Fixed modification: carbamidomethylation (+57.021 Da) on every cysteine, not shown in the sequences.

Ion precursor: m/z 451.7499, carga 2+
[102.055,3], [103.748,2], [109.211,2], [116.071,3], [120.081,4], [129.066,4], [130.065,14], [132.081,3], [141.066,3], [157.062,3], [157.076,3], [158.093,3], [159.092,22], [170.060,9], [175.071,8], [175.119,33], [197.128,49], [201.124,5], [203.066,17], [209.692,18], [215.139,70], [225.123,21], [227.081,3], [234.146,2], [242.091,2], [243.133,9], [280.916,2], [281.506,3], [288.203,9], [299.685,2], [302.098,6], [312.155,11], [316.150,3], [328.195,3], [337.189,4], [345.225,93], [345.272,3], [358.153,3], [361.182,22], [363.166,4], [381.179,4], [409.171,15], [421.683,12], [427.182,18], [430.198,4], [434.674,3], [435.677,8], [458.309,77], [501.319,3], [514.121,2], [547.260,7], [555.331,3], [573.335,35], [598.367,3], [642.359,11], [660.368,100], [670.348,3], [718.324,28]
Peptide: ELSDLGIR [confident, 99%]
Elemental formula: C38H67N11O14 | Mass error: -1.8 ppm | Explained intensity: 65% | Backbone bonds with an ion: 6 of 7 | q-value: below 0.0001 | Measured neutral mass: 901.485 Da | Order taken from the database: E1-L2
Peaks accounted for: 660.368: y6 | 345.225: y3 | 458.309: y4 | 215.139: a2 | 573.335: y5 | 175.119: y1 | 225.123: b2-H2O | 427.182: b4-H2O | 203.066: internal-SD | 312.155: b3-H2O | 642.359: y6-H2O | 288.203: y2 | 243.133: b2 | 175.071: internal-SD-CO | 201.124: internal-LS | 158.093: y1-NH3 | 328.195: y3-NH3 | 102.055: a1 | 316.150: internal-LSD | 555.331: y5-H2O

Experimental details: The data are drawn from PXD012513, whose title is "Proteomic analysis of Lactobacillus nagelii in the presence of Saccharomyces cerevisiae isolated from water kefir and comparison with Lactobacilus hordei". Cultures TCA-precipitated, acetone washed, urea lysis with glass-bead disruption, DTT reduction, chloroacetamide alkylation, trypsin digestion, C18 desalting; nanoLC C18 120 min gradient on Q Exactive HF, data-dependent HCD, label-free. Experimental condition: organism: Liquorilactobacillus hordei; strain: TMW 1.1822; material: whole culture cells; treatment: none (single culture); time: 10 hour; medium: water kefir medium. Peptides were produced with trypsin as the protease. The mass spectrometer used was Q Exactive HF, with HCD as the fragmentation method.